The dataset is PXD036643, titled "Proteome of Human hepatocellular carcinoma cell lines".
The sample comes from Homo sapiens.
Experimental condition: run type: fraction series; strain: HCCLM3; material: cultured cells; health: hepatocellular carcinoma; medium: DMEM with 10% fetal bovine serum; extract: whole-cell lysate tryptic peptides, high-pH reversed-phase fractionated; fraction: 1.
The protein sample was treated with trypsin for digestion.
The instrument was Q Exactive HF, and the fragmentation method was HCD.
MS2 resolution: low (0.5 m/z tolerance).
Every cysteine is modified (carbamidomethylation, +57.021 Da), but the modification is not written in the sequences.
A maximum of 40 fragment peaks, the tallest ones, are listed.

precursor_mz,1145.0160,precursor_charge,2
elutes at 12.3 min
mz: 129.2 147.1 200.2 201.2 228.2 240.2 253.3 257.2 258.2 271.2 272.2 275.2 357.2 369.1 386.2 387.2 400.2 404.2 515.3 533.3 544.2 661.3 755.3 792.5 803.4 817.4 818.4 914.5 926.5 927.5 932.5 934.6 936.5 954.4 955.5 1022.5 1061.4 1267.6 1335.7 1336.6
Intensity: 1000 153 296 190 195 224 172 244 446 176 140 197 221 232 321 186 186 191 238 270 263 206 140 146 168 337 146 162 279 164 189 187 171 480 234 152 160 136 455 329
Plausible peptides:
#1 AKAEASSGDHPTDTEMKEEQK - confident, 99%
Mods: none; Elemental formula: C92H149N27O39S; Calculated mass: 2288.0227 Da; Precursor mass error: -2.3 ppm; Bond coverage: 12 of 20; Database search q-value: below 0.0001; Neutral mass: 2288.017 Da
Matched peaks: 129.2 y1-H2O or y2-H2O^2+ | 954.4 b10 | 1335.7 y11 | 258.2 y2-NH3 | 817.4 b9 | 1336.6 y11 M+1 | 386.2 y3-H2O | 200.2 b2 | 533.3 y4 | 257.2 y2-H2O | 515.3 y4-H2O | 955.5 b10 M+1 | 661.3 y5 | 275.2 y2 | 404.2 y3 | 400.2 b4 | 271.2 b3 | 253.3 b3-H2O | 936.5 b10-H2O | 147.1 y1 | 1022.5 y8 | 818.4 b9 M+1 | 792.5 y6 | 1267.6 b13